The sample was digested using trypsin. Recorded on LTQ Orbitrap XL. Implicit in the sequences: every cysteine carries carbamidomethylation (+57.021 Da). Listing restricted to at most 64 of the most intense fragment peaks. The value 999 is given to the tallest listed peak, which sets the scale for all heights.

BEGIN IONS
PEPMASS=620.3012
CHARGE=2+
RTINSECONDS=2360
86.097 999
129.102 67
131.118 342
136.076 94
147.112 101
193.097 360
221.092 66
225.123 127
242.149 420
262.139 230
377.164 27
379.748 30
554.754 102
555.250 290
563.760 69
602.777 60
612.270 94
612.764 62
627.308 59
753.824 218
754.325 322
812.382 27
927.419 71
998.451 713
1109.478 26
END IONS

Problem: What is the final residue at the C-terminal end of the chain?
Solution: Lysine, i.e. K.

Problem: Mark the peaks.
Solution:
  147.11 y1+
  262.14 y2+
  377.16 y3+
  627.31 y5+
  812.38 y7+
  927.42 y8+
  998.45 y9+
  563.76 y10++
  242.15 b2+
  129.10 y1-H2O+
  1109.48 y10-NH3+
  554.75 y10-H2O++
  555.25 y10-NH3++
  225.12 b2-NH3+
  86.10 Imm-L/I

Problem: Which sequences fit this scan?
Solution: IQADNAHLDDK - very high

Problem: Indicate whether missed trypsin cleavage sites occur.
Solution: Missed sites: 0.

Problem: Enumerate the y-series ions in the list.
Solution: y1, y2, y3, y5, y7, y8, y9 and y10.

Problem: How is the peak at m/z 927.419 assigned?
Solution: What appears at m/z 927.419 is y8+, namely the last 8 residues (DNAHLDDK), charge 1+.

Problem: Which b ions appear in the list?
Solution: b2.